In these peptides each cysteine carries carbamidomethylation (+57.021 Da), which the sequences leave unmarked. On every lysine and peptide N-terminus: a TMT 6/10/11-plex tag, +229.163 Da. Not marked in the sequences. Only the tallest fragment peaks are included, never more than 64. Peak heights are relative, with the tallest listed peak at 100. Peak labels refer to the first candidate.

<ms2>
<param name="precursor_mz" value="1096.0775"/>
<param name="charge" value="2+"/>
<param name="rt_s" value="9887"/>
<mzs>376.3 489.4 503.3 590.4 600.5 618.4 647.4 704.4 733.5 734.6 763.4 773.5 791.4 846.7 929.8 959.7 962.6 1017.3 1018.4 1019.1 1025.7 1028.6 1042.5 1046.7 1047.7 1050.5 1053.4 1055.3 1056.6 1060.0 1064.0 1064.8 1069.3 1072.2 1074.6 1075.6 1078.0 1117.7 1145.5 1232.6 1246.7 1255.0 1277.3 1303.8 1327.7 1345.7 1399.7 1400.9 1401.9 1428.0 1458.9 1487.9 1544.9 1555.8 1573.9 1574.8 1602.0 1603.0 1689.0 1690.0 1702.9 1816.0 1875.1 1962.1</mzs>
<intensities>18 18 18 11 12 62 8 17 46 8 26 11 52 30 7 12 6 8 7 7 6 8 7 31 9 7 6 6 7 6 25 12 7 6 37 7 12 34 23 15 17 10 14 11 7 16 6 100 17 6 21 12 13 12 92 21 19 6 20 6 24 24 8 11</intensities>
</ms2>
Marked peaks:
m/z 376.3: y1 +K
m/z 489.4: y2 +L
m/z 618.4: y3 +E
m/z 733.5: y4 +D
m/z 846.7: y5 +L
m/z 959.7: y6 +I
m/z 1046.7: y7 +S
m/z 1117.7: y8 +A
m/z 1246.7: y9 +E
m/z 1303.8: y10 +G
m/z 1400.9: y11 +P
m/z 1487.9: y12 +S
m/z 1544.9: y13 +G
m/z 1602.0: y14 +G
m/z 1689.0: y15 +S
m/z 1875.1: y17 +GE
m/z 503.3: b3 +SGE
m/z 590.4: b4 +S
m/z 647.4: b5 +G
m/z 704.4: b6 +G
m/z 791.4: b7 +S
m/z 1074.6: b10 +PGE
m/z 1145.5: b11 +A
m/z 1232.6: b12 +S
m/z 1345.7: b13 +I
m/z 1458.9: b14 +L
m/z 1573.9: b15 +D
m/z 1702.9: b16 +E
m/z 1816.0: b17 +L
m/z 600.5: y3-H2O
m/z 1056.6: b10-H2O
m/z 1327.7: b13-H2O
m/z 1555.8: b15-H2O
m/z 763.4: a7
m/z 734.6: y4 isotope
m/z 1047.7: y7 isotope
m/z 1075.6: b10 isotope
m/z 1401.9: y11 isotope
m/z 1574.8: b15 isotope
m/z 1603.0: y14 isotope
m/z 1690.0: y15 isotope
Top hit: SGESGGSPGEASILDELK
Chance of being right: 99%
Modified residues: only the fixed ones
Calculated mass: 2190.1422 Da
Mass error: -0.8 ppm
Intensity explained: 82%
Source protein: Smoothelin-like protein 1 (Smtnl1, Q99LM3)
Protein's organism: Mus musculus
Precursor neutral mass: 2190.140 Da
Residues the ladder does not order: G2-E3

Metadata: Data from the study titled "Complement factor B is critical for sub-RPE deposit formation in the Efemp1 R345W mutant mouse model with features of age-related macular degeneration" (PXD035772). The sample was taken from Mus musculus. Protease: trypsin. Fragmentation by CID; spectra measured on Orbitrap Fusion Lumos. Low-resolution MS/MS; allow 0.5 m/z on fragment masses.